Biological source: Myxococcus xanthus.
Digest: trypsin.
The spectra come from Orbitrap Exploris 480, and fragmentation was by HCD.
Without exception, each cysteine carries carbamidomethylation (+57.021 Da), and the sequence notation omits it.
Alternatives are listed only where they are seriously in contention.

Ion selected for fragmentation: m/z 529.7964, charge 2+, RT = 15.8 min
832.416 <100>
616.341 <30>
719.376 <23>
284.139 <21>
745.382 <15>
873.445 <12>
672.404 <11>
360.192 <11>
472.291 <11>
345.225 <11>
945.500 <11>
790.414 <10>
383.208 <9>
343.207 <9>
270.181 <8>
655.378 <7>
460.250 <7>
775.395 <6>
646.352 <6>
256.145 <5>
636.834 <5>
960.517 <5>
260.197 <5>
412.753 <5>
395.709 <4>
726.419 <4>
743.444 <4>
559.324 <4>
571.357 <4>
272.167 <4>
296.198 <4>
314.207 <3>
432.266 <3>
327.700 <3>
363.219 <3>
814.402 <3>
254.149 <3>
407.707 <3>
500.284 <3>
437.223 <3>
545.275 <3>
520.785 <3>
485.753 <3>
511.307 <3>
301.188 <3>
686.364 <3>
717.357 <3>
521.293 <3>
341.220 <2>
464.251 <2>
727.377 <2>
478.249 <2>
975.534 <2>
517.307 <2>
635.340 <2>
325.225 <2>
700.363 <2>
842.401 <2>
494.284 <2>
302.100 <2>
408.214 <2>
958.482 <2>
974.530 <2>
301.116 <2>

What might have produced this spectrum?
LLSEGVDAVR
Conf.: 99%

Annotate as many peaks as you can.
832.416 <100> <y8>
616.341 <30> <y6>
719.376 <23> <?>
284.139 <21> <?>
745.382 <15> <y7>
873.445 <12> <?>
672.404 <11> <?>
360.192 <11> <?>
472.291 <11> <?>
345.225 <11> <y3>
945.500 <11> <y9>
790.414 <10> <?>
383.208 <9> <?>
343.207 <9> <?>
270.181 <8> <?>
655.378 <7> <?>
460.250 <7> <y4>
775.395 <6> <?>
646.352 <6> <?>
256.145 <5> <?>
636.834 <5> <?>
960.517 <5> <?>
260.197 <5> <?>
412.753 <5> <?>
395.709 <4> <?>
726.419 <4> <?>
743.444 <4> <?>
559.324 <4> <y5>
571.357 <4> <?>
272.167 <4> <?>
296.198 <4> <b3-18>
314.207 <3> <b3>
432.266 <3> <?>
327.700 <3> <?>
363.219 <3> <?>
814.402 <3> <y8-18>
254.149 <3> <?>
407.707 <3> <y8-18(2+)>
500.284 <3> <?>
437.223 <3> <?>
545.275 <3> <?>
520.785 <3> <precursor-18(2+)>
485.753 <3> <?>
511.307 <3> <?>
301.188 <3> <?>
686.364 <3> <?>
717.357 <3> <?>
521.293 <3> <?>
341.220 <2> <?>
464.251 <2> <y9-18(2+)>
727.377 <2> <y7-18>
478.249 <2> <?>
975.534 <2> <?>
517.307 <2> <?>
635.340 <2> <?>
325.225 <2> <?>
700.363 <2> <?>
842.401 <2> <?>
494.284 <2> <?>
302.100 <2> <?>
408.214 <2> <?>
958.482 <2> <?>
974.530 <2> <?>
301.116 <2> <?>
Probably mixed in: VGIAPM(+15.99)GAVTK, charge 2, m/z 530.30; its peaks: 270.181 is b3, 341.220 is b4, 719.376 is y7, 790.414 is y8, 960.517 is y10